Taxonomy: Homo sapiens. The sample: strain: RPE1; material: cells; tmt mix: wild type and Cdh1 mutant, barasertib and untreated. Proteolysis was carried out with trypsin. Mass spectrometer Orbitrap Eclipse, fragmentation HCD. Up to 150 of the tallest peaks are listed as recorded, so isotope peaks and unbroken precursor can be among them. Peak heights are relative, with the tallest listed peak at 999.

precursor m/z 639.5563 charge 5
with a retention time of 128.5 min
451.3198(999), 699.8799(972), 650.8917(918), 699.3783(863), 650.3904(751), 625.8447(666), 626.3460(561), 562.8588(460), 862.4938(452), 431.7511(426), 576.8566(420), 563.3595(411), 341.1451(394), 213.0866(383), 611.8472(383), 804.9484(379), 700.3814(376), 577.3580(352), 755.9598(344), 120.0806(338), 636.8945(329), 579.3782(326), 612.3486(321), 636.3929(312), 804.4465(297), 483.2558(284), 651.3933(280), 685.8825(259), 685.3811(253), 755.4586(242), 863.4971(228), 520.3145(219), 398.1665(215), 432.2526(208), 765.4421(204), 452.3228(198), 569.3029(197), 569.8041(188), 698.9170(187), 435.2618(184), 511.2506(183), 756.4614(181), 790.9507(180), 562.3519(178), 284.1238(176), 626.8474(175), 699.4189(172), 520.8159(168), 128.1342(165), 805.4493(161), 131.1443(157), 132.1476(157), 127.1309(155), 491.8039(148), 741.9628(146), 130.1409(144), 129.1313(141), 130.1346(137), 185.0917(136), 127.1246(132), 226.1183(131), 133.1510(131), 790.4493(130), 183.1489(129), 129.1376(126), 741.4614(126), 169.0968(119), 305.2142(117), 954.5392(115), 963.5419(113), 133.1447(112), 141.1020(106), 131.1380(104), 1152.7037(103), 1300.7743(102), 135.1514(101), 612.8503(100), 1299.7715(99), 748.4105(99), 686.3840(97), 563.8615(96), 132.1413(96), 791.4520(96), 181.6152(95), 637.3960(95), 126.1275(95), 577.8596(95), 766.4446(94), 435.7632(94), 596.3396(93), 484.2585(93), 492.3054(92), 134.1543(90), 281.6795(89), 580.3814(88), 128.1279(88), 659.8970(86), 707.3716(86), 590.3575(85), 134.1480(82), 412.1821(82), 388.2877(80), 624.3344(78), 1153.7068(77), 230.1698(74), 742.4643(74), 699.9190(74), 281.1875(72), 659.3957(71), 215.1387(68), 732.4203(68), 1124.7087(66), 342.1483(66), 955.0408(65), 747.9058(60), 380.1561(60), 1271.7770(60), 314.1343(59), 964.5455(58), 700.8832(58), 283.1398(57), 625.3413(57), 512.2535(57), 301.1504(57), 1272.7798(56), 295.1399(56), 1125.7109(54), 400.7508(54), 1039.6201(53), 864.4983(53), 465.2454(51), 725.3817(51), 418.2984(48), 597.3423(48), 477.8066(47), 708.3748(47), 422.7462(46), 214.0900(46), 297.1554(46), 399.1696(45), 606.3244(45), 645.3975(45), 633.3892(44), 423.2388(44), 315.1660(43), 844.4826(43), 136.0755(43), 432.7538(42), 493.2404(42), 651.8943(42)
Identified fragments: 451.3198 [y1] | 579.3782 [y2] | 765.4421 [y4] | 862.4938 [y5] | 431.7511 [y5++] | 963.5419 [y6] | 590.3575 [b2] | 400.7508 [b4++] | 569.3029 [b7++] | 625.8447 [b8++] | 699.3783 [b9++] | 747.9058 [b10++] | 804.4465 [b11++] | 562.3519 [y2-NH3] | 281.6795 [y2-NH3++] | 633.3892 [y3-NH3] | 748.4105 [y4-NH3] | 844.4826 [y5-H2O] | 422.7462 [y5-H2O++] | 423.2388 [y5-NH3++] | 435.2618 [b5-H3PO4++] | 491.8039 [b6-H3PO4++] | 1039.6201 [b7-H3PO4] | 520.3145 [b7-H3PO4++] | 1152.7037 [b8-H3PO4] | 576.8566 [b8-H3PO4++] | 1299.7715 [b9-H3PO4] | 650.3904 [b9-H3PO4++] | 698.9170 [b10-H3PO4++] | 755.4586 [b11-H3PO4++] | 141.1020 [int. PA-CO] | 169.0968 [int. PA] | 185.0917 [int. PD-CO] | 213.0866 [int. PD] | 215.1387 [int. LT] | 226.1183 [int. PAG] | 284.1238 [int. PDA] | 314.1343 [int. TPD] | 341.1451 [int. PAGD] | 398.1665 [int. PAGDG] | 412.1821 [int. PDAQ] | 511.2506 [int. PAGDGL] | 120.0806 [imm(F)] | 305.2142 [tag ion] | 126.1275 [reporter ion] | 127.1246 [reporter ion] | 127.1309 [reporter ion] | 128.1279 [reporter ion] | 128.1342 [reporter ion] | 129.1313 [reporter ion] | 129.1376 [reporter ion] | 130.1346 [reporter ion] | 130.1409 [reporter ion] | 131.1380 [reporter ion] | 131.1443 [reporter ion] | 132.1413 [reporter ion] | 132.1476 [reporter ion] | 133.1447 [reporter ion] | 133.1510 [reporter ion] | 134.1480 [reporter ion] | 134.1543 [reporter ion] | 135.1514 [reporter ion] | 214.0900 [int. PD isotope] | 342.1483 [int. PAGD isotope] | 399.1696 [int. PAGDG isotope] | 432.2526 [y5++ isotope] | 432.7538 [y5++ 2nd isotope] | 435.7632 [b5-H3PO4++ isotope] | 452.3228 [y1 isotope] | 492.3054 [b6-H3PO4++ isotope] | 512.2535 [int. PAGDGL isotope] | 520.8159 [b7-H3PO4++ isotope] | 569.8041 [b7++ isotope] | 577.3580 [b8-H3PO4++ isotope] | 577.8596 [b8-H3PO4++ 2nd isotope] | 580.3814 [y2 isotope] | 626.3460 [b8++ isotope] | 626.8474 [b8++ 2nd isotope] | 650.8917 [b9-H3PO4++ isotope] | 651.3933 [b9-H3PO4++ 2nd isotope] | 651.8943 [b9-H3PO4++ 3rd isotope] | 699.4189 [b10-H3PO4++ isotope] | 699.8799 [b9++ isotope] | 699.9190 [b10-H3PO4++ 2nd isotope] | 700.3814 [b9++ 2nd isotope] | 700.8832 [b9++ 3rd isotope] | 755.9598 [b11-H3PO4++ isotope] | 756.4614 [b11-H3PO4++ 2nd isotope] | 766.4446 [y4 isotope] | 804.9484 [b11++ isotope] | 805.4493 [b11++ 2nd isotope] | 863.4971 [y5 isotope] | 864.4983 [y5 2nd isotope] | 964.5455 [y6 isotope] | 1153.7068 [b8-H3PO4 isotope] | 1300.7743 [b9-H3PO4 isotope]
Matches:
#1 [TMTpro]-ERPIS[Phospho]LGIFPLPAGDGLLTPDAQK[TMTpro], probability 0.99
Monoisotopic mass: 3192.7445 Da; Precursor mass error: +0.2 ppm; Bonds covered: 12 of 23; Protein: C-Jun-amino-terminal kinase-interacting protein 4 (SPAG9, O60271); Protein's organism: Homo sapiens